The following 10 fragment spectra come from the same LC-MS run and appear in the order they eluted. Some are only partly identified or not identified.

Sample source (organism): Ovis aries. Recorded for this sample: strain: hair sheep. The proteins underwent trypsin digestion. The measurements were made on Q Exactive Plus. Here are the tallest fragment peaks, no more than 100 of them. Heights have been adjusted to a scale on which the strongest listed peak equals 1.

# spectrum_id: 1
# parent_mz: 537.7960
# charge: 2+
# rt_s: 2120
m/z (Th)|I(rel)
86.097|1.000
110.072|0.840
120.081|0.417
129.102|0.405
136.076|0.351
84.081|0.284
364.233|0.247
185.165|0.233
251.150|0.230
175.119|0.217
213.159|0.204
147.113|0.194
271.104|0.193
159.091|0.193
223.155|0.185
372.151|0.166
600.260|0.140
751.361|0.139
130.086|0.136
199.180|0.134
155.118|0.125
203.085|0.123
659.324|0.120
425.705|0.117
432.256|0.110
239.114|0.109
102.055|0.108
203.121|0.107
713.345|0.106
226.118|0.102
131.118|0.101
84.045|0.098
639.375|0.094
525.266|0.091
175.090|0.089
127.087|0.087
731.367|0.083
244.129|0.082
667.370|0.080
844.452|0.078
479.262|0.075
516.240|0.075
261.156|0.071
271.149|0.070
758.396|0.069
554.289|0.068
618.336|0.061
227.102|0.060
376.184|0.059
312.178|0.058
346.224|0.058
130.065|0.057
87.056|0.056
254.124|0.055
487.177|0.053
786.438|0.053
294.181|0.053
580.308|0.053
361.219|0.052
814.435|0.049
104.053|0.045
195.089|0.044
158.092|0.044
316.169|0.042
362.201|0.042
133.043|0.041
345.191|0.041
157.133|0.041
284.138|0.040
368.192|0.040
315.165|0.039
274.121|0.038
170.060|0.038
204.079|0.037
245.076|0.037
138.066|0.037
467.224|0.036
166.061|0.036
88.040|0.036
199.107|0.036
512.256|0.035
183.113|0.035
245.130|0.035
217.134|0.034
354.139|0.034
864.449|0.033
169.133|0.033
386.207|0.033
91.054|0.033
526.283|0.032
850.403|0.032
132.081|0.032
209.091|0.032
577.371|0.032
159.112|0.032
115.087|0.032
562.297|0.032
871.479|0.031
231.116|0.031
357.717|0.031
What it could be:
* NRPWIFNK | 60%
* another sequence or form | 40%
Annotation: imm(L/I) 86.097, imm(F) 120.081, y1-H2O 129.102, imm(K-NH3) 84.081, y1 147.113, imm(W) 159.091, y1-NH3 130.086, a5 639.375, y2-NH3 244.129, b5 667.370, y2 261.156, b2 271.149, b4 554.289, a1 87.056, b2-NH3 254.124, a6 786.438, b6 814.435

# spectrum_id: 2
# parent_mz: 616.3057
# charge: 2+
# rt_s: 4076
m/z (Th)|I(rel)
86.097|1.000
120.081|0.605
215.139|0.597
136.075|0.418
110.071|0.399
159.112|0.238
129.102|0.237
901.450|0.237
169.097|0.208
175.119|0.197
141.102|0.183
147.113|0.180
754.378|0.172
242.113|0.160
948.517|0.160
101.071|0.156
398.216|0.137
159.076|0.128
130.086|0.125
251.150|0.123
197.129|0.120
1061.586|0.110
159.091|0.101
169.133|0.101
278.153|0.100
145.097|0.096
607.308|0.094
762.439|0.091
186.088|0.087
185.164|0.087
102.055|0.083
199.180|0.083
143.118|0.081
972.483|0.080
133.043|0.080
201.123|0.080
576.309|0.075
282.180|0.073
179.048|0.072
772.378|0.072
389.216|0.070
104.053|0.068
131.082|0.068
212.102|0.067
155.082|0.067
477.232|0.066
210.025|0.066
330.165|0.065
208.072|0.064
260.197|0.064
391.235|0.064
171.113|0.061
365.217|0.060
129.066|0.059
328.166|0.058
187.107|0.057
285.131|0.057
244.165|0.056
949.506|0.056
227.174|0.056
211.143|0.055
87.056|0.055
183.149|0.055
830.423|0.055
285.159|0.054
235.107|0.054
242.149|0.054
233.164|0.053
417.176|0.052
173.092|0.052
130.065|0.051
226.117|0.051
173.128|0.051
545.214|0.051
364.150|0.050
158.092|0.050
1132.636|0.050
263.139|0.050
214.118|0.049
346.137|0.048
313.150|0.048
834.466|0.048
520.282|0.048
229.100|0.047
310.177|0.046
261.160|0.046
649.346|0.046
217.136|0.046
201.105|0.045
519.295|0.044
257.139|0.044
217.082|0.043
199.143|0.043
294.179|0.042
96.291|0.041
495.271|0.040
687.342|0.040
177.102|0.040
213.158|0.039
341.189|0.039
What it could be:
* TGTAFFSELMK | 99%
Molecular formula: C56H86N12O17S
Calculated mass: 1230.5955 Da
Precursor mass error: +1.1 ppm
Matched intensity: 35%
Cleavages seen: 9 of 10
From protein: Maestro heat like repeat family member 2B (MROH2B, A0AC11B5U8)
Protein's organism: Ovis aries
Annotation: imm(L/I) 86.097, imm(F) 120.081, y1-H2O 129.102, y7 901.450, y1 147.113, y6 754.378, b3-H2O 242.113, b2 159.076, y1-NH3 130.086, y2 278.153, y5 607.308, imm(E) 102.055, y8 972.483, imm(M) 104.053, a2 131.082, int FSEL 477.232, int SEL 330.165, y3 391.235, int FSE 364.150, int FSE-H2O 346.137, b4-H2O 313.150, y4 520.282

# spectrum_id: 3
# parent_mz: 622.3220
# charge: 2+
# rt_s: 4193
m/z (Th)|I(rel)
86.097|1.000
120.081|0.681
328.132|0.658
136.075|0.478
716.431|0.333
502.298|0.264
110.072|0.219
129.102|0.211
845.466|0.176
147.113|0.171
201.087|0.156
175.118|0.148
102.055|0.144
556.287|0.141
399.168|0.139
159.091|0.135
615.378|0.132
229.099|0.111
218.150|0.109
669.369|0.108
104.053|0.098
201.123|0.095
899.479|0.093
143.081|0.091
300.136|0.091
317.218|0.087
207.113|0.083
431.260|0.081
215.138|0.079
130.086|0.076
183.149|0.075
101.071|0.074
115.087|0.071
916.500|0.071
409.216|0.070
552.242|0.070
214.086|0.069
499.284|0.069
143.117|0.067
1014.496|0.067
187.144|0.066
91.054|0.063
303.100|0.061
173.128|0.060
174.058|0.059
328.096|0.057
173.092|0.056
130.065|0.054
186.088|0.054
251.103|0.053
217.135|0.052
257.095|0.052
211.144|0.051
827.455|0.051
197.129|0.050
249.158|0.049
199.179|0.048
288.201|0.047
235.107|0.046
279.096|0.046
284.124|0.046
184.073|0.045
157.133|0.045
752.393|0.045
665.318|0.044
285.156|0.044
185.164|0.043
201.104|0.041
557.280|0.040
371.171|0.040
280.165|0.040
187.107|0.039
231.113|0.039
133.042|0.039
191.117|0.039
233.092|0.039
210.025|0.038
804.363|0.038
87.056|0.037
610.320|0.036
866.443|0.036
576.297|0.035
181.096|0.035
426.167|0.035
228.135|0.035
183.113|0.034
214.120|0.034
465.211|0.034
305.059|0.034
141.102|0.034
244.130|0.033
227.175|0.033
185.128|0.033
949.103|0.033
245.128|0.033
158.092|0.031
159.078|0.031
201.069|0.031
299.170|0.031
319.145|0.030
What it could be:
* C[+39.9949]LAAETIANVAK | 75%
* another sequence or form | 25%
Annotation: imm(L/I) 86.097, b3 328.132, y7 716.431, y5 502.298, y1-H2O 129.102, y8 845.466, y1 147.113, imm(E) 102.055, b4 399.168, y6 615.378, a2 229.099, y2 218.150, y2-NH3 201.123, y9-NH3 899.479, a3 300.136, y3 317.218, y4 431.260, y1-NH3 130.086, y9 916.500, b2 257.095, y8-H2O 827.455, int ANV 285.156, a4 371.171, imm(N) 87.056, int IAN 299.170

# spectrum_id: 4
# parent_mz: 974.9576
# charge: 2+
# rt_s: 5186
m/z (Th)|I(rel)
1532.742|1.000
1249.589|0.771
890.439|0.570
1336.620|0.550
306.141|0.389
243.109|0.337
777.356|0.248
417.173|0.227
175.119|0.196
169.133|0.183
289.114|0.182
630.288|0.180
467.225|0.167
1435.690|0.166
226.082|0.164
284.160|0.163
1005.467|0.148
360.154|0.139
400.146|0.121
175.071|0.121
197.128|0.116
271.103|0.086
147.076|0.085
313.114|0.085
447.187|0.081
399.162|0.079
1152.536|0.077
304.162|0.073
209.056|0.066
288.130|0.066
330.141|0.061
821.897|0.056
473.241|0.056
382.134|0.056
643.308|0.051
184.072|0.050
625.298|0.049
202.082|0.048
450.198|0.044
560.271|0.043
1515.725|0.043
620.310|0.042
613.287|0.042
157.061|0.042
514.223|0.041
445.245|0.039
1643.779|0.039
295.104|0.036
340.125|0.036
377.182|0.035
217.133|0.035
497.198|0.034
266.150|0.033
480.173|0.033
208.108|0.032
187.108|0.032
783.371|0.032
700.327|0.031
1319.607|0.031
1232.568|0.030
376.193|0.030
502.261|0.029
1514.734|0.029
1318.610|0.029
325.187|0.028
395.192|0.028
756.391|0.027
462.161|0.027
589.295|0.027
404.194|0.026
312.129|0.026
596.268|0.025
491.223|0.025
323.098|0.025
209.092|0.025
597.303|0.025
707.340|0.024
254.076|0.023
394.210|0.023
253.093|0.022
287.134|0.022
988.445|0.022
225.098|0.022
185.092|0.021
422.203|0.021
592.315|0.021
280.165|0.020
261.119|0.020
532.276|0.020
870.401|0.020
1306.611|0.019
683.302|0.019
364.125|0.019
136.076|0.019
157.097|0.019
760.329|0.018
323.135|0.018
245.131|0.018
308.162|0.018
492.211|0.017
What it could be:
* SSNQPVSPFDIFYYER | 99%
Molecular formula: C90H125N21O28
Calculated mass: 1947.9003 Da
Precursor mass error: +0.2 ppm
Matched intensity: 81%
Cleavages seen: 14 of 15
From protein: CUB domain-containing protein (JEQ12_011725, A0A836CSK9)
Protein's organism: Ovis aries
Annotation: y12 1532.742, y9 1249.589, y6 890.439, y10 1336.620, int NQ 243.109, y5 777.356, b4 417.173, y1 175.119, int PV-CO 169.133, b3 289.114, y4 630.288, y3 467.225, y11 1435.690, int PVS 284.160, y7 1005.467, int PFD 360.154, b4-NH3 400.146, b2 175.071, int PV 197.128, b3-H2O 271.103, a2 147.076, int SPFD 447.187, b4-H2O 399.162, y8 1152.536, y2 304.162, int SNQ 330.141, y13-H2O^2+ 821.897, int PFDI 473.241, int PVSPFD 643.308, int SN-H2O 184.072, y9^2+ 625.298, int SN 202.082, y3-NH3 450.198, y12-NH3 1515.725, int PFDIF 620.310, b2-H2O 157.061, b5 514.223, y13-NH3 1643.779, int PF-CO 217.133, b5-NH3 497.198, int PVS-H2O 266.150, int VS 187.108, int PFDIFY 783.371, b7 700.327, y10-H2O isotope 1319.607, y9-NH3 1232.568, y12-H2O 1514.734, y10-H2O 1318.610, int QPV 325.187, int SNQ-H2O 312.129, b6-NH3 596.268, y2-NH3 287.134, y7-NH3 988.445, int SP 185.092, a3 261.119, b7-NH3 683.302, imm(Y) 136.076, int SP-CO 157.097, y5-NH3 760.329, int PF 245.131

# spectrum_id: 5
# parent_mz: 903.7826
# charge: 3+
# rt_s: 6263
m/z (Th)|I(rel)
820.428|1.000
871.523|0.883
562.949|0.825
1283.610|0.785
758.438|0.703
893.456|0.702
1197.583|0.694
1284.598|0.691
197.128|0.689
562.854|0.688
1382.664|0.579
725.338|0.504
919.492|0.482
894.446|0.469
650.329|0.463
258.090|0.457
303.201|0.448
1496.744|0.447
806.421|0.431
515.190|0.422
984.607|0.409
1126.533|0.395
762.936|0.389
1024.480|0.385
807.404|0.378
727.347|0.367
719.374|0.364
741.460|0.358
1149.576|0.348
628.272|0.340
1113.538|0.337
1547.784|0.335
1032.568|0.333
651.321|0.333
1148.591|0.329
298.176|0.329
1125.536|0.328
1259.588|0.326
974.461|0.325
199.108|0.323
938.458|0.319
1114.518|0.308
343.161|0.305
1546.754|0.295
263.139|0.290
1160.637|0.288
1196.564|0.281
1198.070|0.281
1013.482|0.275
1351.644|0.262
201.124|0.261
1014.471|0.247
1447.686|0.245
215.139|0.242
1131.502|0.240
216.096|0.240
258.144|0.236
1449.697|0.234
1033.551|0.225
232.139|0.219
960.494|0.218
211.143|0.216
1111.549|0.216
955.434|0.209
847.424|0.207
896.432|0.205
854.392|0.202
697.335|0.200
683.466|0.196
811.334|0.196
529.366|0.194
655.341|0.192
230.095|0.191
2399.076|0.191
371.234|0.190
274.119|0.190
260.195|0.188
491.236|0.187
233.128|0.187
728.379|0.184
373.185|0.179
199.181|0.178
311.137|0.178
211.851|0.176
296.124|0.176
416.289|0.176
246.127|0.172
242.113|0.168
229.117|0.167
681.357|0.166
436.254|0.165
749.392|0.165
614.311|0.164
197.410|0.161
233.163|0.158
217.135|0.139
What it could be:
* TNMQHLFTSAQC[+57.0215]DSTLINDLLGVK at M+3 | 90%
Molecular formula: C115H188N32O39S2
Calculated mass: 2705.3153 Da
Matched intensity: 14%
Cleavages seen: 10 of 23
Annotation: y8 871.523, y7 758.438, b6 725.338, y3 303.201, y9 984.607, b11 1259.588, b2 216.096, b8-H2O 955.434, b7-H2O 854.392, b14^2+ 811.334, y5 529.366, y4 416.289
Likely interfering peptide: LTTPTYGDLNHLVSATMSGVTTC[+57.0215]LR (3+), giving b2 215.139, y5 650.329, y6 749.392, y7 806.421, y10 1125.536, y12 1283.610, y13 1382.664

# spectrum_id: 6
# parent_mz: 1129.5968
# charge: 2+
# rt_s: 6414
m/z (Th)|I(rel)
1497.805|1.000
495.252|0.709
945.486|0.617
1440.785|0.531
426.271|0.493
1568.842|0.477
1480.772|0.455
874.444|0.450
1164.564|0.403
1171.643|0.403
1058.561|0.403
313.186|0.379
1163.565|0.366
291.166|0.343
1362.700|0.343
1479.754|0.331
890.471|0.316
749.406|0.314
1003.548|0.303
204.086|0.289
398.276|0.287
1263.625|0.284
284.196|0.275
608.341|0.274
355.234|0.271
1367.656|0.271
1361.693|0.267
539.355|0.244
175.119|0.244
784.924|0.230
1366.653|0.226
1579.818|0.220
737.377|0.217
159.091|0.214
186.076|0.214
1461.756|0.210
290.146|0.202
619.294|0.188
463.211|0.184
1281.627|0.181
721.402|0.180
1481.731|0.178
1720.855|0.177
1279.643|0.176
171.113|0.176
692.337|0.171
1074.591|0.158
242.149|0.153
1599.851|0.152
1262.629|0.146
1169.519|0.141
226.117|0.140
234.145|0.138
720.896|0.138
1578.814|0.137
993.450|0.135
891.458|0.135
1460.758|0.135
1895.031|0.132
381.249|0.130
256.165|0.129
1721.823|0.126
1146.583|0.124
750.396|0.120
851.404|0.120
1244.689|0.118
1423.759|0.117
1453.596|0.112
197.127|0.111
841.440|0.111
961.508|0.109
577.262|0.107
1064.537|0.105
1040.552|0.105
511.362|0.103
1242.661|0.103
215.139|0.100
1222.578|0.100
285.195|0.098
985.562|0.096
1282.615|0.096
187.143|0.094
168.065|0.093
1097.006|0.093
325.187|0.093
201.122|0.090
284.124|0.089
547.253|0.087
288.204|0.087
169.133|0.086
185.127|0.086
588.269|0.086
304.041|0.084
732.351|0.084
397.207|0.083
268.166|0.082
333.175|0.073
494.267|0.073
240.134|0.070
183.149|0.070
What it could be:
* TLYGEIVLSGGTTLFQGLDDR at M+3 | 60%
* another sequence or form | 40%
Annotation: y8-H2O 945.486, y14 1479.754, y13 isotope 1367.656, y1 175.119, y13 1366.653, y15 isotope 1579.818, y2 290.146, y15 1578.814, b2-H2O 197.127, y9 1064.537, b2 215.139, a2 187.143

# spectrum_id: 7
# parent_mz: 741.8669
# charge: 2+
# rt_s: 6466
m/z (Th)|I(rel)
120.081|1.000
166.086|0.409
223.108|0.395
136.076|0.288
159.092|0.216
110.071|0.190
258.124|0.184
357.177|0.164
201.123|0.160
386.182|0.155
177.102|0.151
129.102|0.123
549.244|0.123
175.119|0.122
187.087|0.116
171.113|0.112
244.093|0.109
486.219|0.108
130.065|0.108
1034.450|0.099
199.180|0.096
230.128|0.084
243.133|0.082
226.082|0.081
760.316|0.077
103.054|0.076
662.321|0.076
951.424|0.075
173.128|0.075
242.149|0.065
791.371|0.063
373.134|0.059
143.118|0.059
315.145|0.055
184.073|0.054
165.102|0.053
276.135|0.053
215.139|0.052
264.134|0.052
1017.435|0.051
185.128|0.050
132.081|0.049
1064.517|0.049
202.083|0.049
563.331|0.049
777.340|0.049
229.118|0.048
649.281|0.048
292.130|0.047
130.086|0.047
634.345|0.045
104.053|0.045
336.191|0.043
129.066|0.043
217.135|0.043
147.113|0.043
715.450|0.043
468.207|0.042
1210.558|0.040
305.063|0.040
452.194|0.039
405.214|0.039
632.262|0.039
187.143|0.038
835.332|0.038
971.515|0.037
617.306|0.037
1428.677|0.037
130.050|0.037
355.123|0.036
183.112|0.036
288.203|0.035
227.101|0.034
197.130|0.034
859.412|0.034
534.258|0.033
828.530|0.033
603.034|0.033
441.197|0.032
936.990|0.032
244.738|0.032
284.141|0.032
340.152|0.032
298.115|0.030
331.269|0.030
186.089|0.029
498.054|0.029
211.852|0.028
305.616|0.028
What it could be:
* AWQYLENEILGF | 99%
Molecular formula: C71H99N15O20
Calculated mass: 1481.7191 Da
Precursor mass error: +0.1 ppm
Matched intensity: 55%
Cleavages seen: 8 of 11
Annotation: imm(F) 120.081, y1 166.086, y2 223.108, imm(Y) 136.076, imm(W) 159.092, b2 258.124, int LEN 357.177, b3 386.182, b4 549.244, int LG 171.113, int EN 244.093, int LENE 486.219, b8 1034.450, a2 230.128, int LE 243.133, int EN-H2O 226.082, b6 791.371, int ENE 373.134, int LG-CO 143.118, int WQ 315.145, int LE-CO 215.139, int QY-CO 264.134, b8-NH3 1017.435, int QY 292.130, y3 336.191, int QYL 405.214, int ENE-H2O 355.123, int QYLE 534.258

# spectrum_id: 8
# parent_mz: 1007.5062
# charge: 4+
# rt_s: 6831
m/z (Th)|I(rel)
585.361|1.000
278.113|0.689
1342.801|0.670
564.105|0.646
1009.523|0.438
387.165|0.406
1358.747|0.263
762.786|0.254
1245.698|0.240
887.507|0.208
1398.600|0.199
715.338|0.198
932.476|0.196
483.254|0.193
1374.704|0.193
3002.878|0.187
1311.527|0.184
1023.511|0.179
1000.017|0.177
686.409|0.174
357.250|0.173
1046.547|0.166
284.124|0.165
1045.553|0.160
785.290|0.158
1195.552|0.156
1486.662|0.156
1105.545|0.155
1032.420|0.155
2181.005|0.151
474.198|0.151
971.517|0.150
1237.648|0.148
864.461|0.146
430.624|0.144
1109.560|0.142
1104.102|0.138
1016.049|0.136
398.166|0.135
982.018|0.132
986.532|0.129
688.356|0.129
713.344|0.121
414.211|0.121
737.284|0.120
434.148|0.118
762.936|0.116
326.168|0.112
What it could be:
* YNFTC[+57.0215]SFEFNPEGGGIALDDLAHKPVFLTVTEVLPK at M+1 | 60%
* another sequence or form | 40%
Annotation: y5 585.361, b2 278.113, y12 1342.801, y26^2+ 1358.747, y24^2+ 1245.698, y6 686.409, y3 357.250, int PEG 284.124, int NPEG 398.166

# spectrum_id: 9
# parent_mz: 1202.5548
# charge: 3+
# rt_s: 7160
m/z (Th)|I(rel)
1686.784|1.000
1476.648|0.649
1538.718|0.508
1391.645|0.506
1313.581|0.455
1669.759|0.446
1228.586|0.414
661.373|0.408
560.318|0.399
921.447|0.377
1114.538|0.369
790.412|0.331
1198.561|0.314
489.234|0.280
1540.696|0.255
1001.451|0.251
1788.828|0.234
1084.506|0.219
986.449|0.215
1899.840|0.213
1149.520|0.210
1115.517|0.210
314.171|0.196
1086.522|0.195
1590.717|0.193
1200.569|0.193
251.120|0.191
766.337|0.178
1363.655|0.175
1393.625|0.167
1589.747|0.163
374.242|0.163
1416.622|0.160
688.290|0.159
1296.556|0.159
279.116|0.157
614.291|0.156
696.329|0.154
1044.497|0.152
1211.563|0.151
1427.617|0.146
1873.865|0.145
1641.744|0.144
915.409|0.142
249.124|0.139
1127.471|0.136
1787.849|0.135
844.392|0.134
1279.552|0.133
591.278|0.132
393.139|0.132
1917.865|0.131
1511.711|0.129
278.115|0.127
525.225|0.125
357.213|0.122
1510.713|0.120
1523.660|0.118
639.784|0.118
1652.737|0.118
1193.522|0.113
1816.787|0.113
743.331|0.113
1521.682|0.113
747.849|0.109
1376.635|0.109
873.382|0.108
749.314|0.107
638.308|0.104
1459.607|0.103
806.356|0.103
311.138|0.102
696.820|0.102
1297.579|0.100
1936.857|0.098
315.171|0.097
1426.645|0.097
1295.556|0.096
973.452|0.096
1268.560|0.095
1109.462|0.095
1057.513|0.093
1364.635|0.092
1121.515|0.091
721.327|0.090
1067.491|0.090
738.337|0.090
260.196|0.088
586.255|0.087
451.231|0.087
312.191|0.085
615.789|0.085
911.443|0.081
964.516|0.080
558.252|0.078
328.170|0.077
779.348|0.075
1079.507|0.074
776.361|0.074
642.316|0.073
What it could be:
* IEAYNIC[+57.0215]HLNYFMFTPIYDNYMETWNLK at M+2 | 99%
Molecular formula: C168H235N37O46S3
Calculated mass: 3602.6349 Da
Matched intensity: 64%
Cleavages seen: 21 of 27
Annotation: y13 1686.784, y11 1476.648, b12 1538.718, b11 1391.645, y10 1313.581, b13 1669.759, b10 1228.586, y5 661.373, y4 560.318, y7 921.447, b9 1114.538, y6 790.412, y9 1198.561, int PIYD 489.234, b8 1001.451, a14 1788.828, y8 1084.506, b15-H2O 1899.840, b3 314.171, int FM-CO 251.120, int PIYDNY 766.337, a11 1363.655, y12 1589.747, y3 374.242, y10-NH3 1296.556, int FM 279.116, b11^2+ 696.329, b10-NH3 1211.563, int FT 249.124, y14 1787.849, b5 591.278, int YDN 393.139, b15 1917.865, a12 isotope 1511.711, int YN 278.115, int NIC[+57.0215]H 525.225, y3-NH3 357.213, a12 1510.713, b13-NH3 1652.737, b14 1816.787, b12-NH3 1521.682, y11-NH3 1459.607, int YF 311.138, y10-H2O 1295.556, a8 973.452, y8-NH3 1067.491, y2 260.196, int TPI 312.191

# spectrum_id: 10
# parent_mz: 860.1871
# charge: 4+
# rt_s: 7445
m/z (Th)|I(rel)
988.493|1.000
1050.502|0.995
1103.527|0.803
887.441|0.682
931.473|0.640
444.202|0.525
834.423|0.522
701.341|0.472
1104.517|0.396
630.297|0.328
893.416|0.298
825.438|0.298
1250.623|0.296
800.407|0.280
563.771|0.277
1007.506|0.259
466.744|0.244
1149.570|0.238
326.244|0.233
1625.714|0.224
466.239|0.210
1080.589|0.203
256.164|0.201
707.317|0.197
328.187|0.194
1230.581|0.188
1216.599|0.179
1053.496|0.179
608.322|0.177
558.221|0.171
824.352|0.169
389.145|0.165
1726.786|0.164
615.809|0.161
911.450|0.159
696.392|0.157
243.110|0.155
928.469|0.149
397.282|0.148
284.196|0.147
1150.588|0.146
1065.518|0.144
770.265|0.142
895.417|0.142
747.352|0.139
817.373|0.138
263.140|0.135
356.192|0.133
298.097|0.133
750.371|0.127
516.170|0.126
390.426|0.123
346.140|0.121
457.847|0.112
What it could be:
* AALPVKELEEYNQILVDMETVYSVASVC[+57.0215]HK at M+2 | 90%
Molecular formula: C152H243N37O49S2
Calculated mass: 3434.7102 Da
Matched intensity: 38%
Cleavages seen: 11 of 29
Annotation: y9 1050.502, y8 887.441, y3 444.202, y6 701.341, y5 630.297, y11 1250.623, y7 800.407, y10 1149.570, int ILV 326.244, y14 1625.714, b10 1080.589, b3 256.164, int LVD 328.187, int PVKELE 696.392, y13-NH3^2+ 747.352, int NQI 356.192, int VDM 346.140